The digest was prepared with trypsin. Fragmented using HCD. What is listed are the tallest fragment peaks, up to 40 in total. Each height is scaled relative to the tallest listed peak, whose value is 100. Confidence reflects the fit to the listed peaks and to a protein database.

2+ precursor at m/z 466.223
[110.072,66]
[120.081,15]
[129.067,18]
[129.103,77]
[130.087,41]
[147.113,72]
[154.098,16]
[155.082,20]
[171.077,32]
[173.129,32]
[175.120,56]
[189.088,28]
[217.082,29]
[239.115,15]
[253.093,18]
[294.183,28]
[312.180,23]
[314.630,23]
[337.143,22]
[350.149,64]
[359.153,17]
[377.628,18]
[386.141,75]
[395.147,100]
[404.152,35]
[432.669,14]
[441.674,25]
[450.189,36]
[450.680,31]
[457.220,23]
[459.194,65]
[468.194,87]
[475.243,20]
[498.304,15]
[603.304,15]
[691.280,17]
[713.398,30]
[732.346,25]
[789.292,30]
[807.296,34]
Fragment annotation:
110.072,immonium H
175.120,y1
312.180,y2
457.220,p-H2O 2+
475.243,y3
603.304,y4
732.346,y5
Best candidate: QAEQYHR, probability 99%
Formula: C39H58N14O13
Calculated mass: 930.4308 Da
Explained intensity: 16%
Cleavages seen: 5 of 6
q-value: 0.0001
Neutral mass: 930.431 Da
Order not fixed by the main ion series: Q1-A2